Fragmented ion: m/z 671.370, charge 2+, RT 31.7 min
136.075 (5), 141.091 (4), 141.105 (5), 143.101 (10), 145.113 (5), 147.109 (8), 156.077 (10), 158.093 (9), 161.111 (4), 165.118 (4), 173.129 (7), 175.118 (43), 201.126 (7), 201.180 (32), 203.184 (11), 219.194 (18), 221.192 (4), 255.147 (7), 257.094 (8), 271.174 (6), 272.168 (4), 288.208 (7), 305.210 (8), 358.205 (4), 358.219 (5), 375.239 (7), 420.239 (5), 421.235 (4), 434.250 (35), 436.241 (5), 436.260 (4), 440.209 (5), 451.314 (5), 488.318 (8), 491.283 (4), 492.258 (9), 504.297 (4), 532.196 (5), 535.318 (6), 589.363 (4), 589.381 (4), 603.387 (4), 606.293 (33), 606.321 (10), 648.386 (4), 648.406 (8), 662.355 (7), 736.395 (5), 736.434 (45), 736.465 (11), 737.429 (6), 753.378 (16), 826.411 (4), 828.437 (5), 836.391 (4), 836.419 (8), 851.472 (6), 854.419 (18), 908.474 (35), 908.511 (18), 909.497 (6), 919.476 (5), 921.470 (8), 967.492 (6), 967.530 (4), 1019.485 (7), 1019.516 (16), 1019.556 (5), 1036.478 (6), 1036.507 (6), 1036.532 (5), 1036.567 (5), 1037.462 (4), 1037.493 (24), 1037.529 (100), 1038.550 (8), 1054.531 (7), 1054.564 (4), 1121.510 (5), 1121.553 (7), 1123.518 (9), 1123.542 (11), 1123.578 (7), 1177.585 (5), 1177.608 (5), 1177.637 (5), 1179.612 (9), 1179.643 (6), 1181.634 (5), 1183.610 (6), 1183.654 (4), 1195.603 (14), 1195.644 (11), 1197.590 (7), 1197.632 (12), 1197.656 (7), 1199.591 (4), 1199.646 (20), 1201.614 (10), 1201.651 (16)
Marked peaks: 175.118 -> y1, 288.208 -> y2, 375.239 -> y3, 488.318 -> y4, 589.363 -> y5, 736.434 -> y6, 851.472 -> y7, 908.474 -> y8, 434.250 -> b1, 491.283 -> b2, 606.293 -> b3, 753.378 -> b4, 854.419 -> b5, 967.492 -> b6, 1054.531 -> b7, 158.093 -> y1-NH3, 271.174 -> y2-NH3, 358.205 -> y3-NH3, 836.419 -> b5-H2O, 1036.532 -> b7-H2O, 662.355 -> p-H2O++, 305.210 -> tag ion
Interpretation: [iTRAQ8plex]-EGDFTLSLR (99%)
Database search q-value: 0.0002 | Protein: Tripartite motif-containing protein 2 (TRIM2, A0ABI7ZAH0) | Residues: 398-406 | Observed mass: 1340.725 Da

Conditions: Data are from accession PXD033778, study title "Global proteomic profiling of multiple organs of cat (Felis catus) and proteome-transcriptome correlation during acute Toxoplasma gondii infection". Sample source (organism): Felis catus. Sample details: time: 7 days post-infection. Enzyme used for proteolysis: trypsin. The experiment used TripleTOF 5600 as its mass spectrometer.